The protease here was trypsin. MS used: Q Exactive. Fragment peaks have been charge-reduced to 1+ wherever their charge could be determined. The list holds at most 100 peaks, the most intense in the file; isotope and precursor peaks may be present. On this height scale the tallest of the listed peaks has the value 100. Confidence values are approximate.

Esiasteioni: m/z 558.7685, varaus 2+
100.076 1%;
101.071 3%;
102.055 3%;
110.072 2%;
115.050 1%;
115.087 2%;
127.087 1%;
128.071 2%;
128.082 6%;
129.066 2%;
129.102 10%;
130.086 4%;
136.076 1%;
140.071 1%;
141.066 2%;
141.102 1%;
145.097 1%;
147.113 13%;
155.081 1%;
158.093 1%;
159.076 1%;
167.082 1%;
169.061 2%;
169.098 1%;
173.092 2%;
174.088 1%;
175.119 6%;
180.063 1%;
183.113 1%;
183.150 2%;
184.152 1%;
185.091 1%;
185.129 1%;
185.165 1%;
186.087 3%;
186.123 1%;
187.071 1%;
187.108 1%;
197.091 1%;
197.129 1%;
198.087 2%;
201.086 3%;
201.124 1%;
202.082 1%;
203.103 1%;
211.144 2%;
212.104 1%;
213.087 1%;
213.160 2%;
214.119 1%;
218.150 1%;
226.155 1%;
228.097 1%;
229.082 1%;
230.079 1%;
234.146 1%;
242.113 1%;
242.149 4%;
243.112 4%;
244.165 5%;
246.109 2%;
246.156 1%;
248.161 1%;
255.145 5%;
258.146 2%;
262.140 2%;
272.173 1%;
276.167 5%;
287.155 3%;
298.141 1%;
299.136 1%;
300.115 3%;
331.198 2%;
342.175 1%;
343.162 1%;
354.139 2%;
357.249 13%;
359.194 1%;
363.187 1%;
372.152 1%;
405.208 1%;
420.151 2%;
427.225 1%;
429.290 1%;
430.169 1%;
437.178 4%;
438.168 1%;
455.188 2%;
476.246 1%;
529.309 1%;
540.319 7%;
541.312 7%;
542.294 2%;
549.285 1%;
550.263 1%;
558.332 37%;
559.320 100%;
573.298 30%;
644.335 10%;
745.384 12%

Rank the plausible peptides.
EGGQTAPAETR
Probability: 99%

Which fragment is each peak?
{"101.071": "Q immonium", "102.055": "a1", "158.093": "y1-NH3", "159.076": "a2", "169.061": "b2-H2O", "175.119": "y1", "187.071": "b2", "276.167": "y2", "287.155": "y5++", "298.141": "PAE internal", "354.139": "b4-H2O", "372.152": "b4", "405.208": "y3", "455.188": "b5-H2O", "476.246": "y4", "573.298": "y5", "644.335": "y6", "745.384": "y7"}

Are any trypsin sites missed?
It has none.

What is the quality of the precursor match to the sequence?
m/z (calc) = 558.7676; error = +1.5 ppm.

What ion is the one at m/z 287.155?
m/z 287.155 is due to y5++, that is, the last 5 residues (PAETR), charge 2+.